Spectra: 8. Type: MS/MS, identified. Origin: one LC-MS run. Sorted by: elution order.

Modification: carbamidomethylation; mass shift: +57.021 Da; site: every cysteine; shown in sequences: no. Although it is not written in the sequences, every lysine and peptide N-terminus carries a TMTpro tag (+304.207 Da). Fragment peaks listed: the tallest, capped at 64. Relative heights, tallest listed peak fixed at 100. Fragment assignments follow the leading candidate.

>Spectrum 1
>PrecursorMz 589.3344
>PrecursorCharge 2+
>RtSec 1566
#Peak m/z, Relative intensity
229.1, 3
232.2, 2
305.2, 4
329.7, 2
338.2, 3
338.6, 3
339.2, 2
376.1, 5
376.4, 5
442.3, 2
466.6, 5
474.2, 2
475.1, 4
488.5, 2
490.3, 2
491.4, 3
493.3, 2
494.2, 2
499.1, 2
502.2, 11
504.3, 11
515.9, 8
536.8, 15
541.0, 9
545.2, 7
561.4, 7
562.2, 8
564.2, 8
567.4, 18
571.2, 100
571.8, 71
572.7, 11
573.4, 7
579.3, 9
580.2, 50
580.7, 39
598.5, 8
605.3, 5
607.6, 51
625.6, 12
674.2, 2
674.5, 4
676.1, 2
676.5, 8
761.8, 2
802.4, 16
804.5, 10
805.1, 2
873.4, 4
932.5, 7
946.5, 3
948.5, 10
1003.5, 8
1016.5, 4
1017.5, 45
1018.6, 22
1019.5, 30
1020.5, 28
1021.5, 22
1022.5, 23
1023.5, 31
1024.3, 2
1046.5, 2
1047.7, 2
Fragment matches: 502.2 -> y4, 573.4 -> y5 +A, 802.4 -> y7 +QT, 504.3 -> b2 +AQ, 605.3 -> b3 +T, 676.5 -> b4 +A, 804.5 -> b5 +Q, 932.5 -> b6 +Q, 1003.5 -> b7 +A, 229.1 -> y2-NH3, 580.2 -> parent-H2O^2+
Candidate peptides:
  AQTAQQAR | 99%
Elemental formula: C42[13C]7H85N15[15N]2O16; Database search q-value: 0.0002

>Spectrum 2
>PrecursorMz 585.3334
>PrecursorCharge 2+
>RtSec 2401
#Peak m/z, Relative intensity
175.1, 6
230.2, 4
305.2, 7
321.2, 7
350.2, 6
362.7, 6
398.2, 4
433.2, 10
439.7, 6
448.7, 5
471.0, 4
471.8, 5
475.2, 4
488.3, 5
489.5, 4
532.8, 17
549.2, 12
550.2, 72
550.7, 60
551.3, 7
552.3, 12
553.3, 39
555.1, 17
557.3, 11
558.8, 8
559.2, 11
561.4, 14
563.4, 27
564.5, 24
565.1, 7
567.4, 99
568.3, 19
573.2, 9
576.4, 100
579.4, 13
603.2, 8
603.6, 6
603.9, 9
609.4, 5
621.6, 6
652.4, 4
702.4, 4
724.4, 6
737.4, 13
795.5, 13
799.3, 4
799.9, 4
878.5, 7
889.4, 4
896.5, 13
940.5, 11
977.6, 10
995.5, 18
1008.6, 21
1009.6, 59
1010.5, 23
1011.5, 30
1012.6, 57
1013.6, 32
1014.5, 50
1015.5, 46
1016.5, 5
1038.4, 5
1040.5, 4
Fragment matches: 175.1 -> y1 +R, 609.4 -> y5, 305.2 -> y5^2+, 737.4 -> y6 +Q, 433.2 -> b1 +Q, 561.4 -> b2 +Q, 724.4 -> b3 +Y, 795.5 -> b4 +A, 896.5 -> b5 +T, 995.5 -> b6 +V, 878.5 -> b5-H2O, 977.6 -> b6-H2O, 576.4 -> parent-H2O^2+
Candidate peptides:
  QQYATVR | 90%
Elemental formula: C45[13C]7H85N13[15N]2O15; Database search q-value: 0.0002

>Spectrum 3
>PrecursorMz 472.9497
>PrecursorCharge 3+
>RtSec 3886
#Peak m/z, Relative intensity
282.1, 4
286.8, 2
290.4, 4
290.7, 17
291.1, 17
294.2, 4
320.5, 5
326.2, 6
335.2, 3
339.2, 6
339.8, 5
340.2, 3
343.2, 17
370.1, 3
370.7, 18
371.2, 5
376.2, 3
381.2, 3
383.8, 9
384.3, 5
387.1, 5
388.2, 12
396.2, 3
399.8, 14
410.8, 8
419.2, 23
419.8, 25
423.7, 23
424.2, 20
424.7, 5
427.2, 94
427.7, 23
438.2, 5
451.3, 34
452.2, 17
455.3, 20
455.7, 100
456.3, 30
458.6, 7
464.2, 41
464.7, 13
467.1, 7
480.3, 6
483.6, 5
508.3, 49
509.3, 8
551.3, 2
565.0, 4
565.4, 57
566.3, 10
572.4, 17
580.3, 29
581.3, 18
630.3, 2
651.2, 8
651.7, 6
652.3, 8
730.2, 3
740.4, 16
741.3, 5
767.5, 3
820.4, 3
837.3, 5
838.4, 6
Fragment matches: 451.3 -> y1 +K, 508.3 -> y2 +G, 767.5 -> b4, 838.4 -> b5 +A, 419.8 -> b5^2+, 455.7 -> b6^2+ +A, 509.3 -> y2 isotope
Candidate peptides:
  LYADAAGK | 90%
Elemental formula: C52[13C]14H107N11[15N]4O18; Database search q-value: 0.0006

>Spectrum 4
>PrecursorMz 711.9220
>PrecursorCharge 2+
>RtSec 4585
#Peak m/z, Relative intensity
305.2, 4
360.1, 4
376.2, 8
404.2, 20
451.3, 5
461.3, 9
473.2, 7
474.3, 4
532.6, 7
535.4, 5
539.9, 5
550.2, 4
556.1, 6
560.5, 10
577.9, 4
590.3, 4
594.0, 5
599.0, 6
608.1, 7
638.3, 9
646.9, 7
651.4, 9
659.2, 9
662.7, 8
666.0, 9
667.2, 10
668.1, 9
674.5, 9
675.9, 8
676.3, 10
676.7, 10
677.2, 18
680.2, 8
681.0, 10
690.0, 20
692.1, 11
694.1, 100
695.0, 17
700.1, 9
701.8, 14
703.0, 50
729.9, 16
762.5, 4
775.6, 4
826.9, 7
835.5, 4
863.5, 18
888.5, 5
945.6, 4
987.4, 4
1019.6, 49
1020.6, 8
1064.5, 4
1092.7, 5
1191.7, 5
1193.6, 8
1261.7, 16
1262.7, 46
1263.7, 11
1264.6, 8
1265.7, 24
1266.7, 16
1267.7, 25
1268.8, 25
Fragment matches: 535.4 -> y5, 762.5 -> y8 +GGL, 863.5 -> y9 +T, 1019.6 -> y11 +GV, 404.2 -> b1 +V, 461.3 -> b2 +G, 560.5 -> b3 +V, 775.6 -> b6 +TGG, 888.5 -> b7 +L, 1092.7 -> b9 +GF, 1191.7 -> b10 +V, 376.2 -> a1, 532.6 -> a3, 703.0 -> parent-H2O^2+, 1020.6 -> y11 isotope
Candidate peptides:
  VGVTGGLGFVGR | 99%
Elemental formula: C58[13C]7H108N16[15N]2O17; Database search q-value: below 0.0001

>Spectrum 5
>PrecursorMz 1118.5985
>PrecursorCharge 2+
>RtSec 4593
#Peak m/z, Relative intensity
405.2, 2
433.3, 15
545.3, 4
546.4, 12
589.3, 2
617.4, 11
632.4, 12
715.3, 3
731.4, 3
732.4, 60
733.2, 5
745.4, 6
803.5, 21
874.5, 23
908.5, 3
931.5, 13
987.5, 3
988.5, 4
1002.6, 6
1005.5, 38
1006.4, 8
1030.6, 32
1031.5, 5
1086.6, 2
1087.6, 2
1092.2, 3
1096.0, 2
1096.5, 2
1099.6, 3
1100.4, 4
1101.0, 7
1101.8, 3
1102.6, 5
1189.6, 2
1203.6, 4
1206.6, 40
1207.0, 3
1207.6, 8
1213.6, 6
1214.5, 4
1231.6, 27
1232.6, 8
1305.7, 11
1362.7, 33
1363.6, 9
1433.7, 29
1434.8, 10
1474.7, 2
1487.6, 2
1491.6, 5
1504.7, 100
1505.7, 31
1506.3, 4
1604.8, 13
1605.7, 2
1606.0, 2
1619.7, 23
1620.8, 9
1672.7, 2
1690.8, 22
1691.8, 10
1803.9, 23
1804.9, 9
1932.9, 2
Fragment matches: 545.3 -> y4, 632.4 -> y5 +S, 745.4 -> y6 +L, 908.5 -> y7 +Y, 1005.5 -> y8 +P, 1206.6 -> y10 +SN, 1305.7 -> y11 +V, 1362.7 -> y12 +G, 1433.7 -> y13 +A, 1504.7 -> y14 +A, 1619.7 -> y15 +D, 1690.8 -> y16 +A, 1803.9 -> y17 +L, 433.3 -> b1 +Q, 546.4 -> b2 +L, 617.4 -> b3 +A, 732.4 -> b4 +D, 803.5 -> b5 +A, 874.5 -> b6 +A, 931.5 -> b7 +G, 1030.6 -> b8 +V, 1231.6 -> b10 +SN, 1491.6 -> b12 +PY, 1604.8 -> b13 +L, 1932.9 -> b16 +SQI, 987.5 -> y8-H2O, 988.5 -> y8-NH3, 1102.6 -> y9-NH3, 1189.6 -> y10-NH3, 1487.6 -> y14-NH3, 1672.7 -> y16-H2O, 715.3 -> b4-NH3, 1099.6 -> b9-H2O, 1213.6 -> b10-H2O, 1474.7 -> b12-NH3, 405.2 -> a1, 589.3 -> a3, 1002.6 -> a8, 1203.6 -> a10, 733.2 -> b4 isotope, 1006.4 -> y8 isotope, 1031.5 -> b8 isotope, 1232.6 -> b10 isotope, 1363.6 -> y12 isotope, 1434.8 -> y13 isotope, 1505.7 -> y14 isotope, 1605.7 -> b13 isotope, 1620.8 -> y15 isotope, 1691.8 -> y16 isotope, 1804.9 -> y17 isotope
Candidate peptides:
  QLADAAGVSNPYLSQIER | 99%
Elemental formula: C91[13C]7H159N25[15N]2O32; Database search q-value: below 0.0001

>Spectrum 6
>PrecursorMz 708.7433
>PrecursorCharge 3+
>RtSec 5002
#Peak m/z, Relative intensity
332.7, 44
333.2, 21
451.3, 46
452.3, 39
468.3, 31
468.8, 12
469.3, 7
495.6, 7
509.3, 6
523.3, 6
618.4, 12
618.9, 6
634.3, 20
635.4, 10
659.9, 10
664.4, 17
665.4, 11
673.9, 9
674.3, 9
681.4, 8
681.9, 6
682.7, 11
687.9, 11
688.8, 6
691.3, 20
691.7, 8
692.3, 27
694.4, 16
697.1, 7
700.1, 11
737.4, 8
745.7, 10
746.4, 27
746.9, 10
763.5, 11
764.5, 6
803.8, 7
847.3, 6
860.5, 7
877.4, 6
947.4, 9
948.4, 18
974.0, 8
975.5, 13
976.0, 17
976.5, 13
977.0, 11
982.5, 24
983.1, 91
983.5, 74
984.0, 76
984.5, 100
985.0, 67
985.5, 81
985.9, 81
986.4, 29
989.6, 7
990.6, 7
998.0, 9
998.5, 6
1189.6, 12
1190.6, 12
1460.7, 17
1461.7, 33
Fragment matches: 664.4 -> y3 +GKR, 332.7 -> y3^2+, 468.3 -> y6^2+ +GVD, 681.4 -> y10^2+, 745.7 -> y11^2+ +E, 803.8 -> y12^2+ +D, 634.3 -> b3 +TID, 763.5 -> b4 +E, 989.6 -> b6 +LL, 1189.6 -> b8 +AE, 673.9 -> b10^2+ +GV, 1460.7 -> b11 +D, 976.0 -> b13^2+ +GK, 635.4 -> b3 isotope, 764.5 -> b4 isotope
Candidate peptides:
  TIDELLAEGVDGKR | 90%
Elemental formula: C80[13C]14H160N20[15N]4O30; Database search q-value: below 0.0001

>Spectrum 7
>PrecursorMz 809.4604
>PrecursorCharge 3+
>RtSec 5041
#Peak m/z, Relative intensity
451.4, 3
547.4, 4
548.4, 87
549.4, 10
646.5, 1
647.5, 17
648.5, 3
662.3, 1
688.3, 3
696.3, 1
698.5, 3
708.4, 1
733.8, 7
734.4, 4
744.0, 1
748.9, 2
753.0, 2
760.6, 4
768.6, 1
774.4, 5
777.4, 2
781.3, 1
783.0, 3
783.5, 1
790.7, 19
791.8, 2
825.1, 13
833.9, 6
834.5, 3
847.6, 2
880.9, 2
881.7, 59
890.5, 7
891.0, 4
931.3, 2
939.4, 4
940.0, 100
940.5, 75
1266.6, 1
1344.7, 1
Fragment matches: 451.4 -> y1 +K, 548.4 -> y2 +P, 647.5 -> y3 +V, 760.6 -> y4 +L, 847.6 -> y5 +S, 698.5 -> b12^2+, 733.8 -> b13^2+ +A, 790.7 -> b14^2+ +L, 833.9 -> b15^2+ +S, 940.0 -> b17^2+ +LV, 825.1 -> b15-H2O^2+, 881.7 -> b16-H2O^2+, 549.4 -> y2 isotope, 648.5 -> y3 isotope
Candidate peptides:
  TAGSEGTGSTIEALSLVPK | 90%
Elemental formula: C93[13C]14H182N22[15N]4O36; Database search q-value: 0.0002

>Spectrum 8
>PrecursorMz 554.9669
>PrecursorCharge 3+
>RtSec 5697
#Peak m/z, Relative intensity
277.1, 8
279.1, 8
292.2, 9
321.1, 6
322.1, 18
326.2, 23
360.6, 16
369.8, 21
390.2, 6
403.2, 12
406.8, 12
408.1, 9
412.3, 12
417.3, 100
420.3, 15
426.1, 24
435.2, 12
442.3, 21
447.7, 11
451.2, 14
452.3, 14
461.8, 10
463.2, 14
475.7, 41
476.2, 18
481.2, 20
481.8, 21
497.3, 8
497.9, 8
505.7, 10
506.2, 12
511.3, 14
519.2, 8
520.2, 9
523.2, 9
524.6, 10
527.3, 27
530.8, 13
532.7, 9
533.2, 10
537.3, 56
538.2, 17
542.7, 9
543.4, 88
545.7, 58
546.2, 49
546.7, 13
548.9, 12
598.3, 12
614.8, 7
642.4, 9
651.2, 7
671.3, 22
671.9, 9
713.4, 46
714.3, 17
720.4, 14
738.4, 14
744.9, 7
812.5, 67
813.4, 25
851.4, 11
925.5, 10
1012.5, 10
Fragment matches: 322.1 -> y2 +FR, 435.2 -> y3 +I, 598.3 -> y4 +Y, 713.4 -> y5 +D, 812.5 -> y6 +V, 406.8 -> y6^2+, 925.5 -> y7 +I, 463.2 -> y7^2+, 1012.5 -> y8 +S, 452.3 -> b1 +M[+15.9949], 651.2 -> b3 +AQ, 738.4 -> b4 +S, 851.4 -> b5 +I, 475.7 -> b6^2+ +V, 533.2 -> b7^2+ +D, 614.8 -> b8^2+ +Y, 671.3 -> b9^2+ +I, 744.9 -> b10^2+ +F, 720.4 -> b4-H2O, 417.3 -> b5-H2O^2+ or y3-H2O, 714.3 -> y5 isotope, 813.4 -> y6 isotope
Candidate peptides:
  M[+15.9949]AQSIVDYIFR | 99%
Elemental formula: C69[13C]7H120N16[15N]2O21S; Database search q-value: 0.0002

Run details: The sample material stems from Streptomyces formicae. Experimental condition: material: whole-cell biomass; medium: SFM agar; time: 5 days growth. Enzyme: trypsin. Mass spectrometer Orbitrap Eclipse, fragmentation CID. Low-resolution MS/MS; allow 0.5 m/z on fragment masses.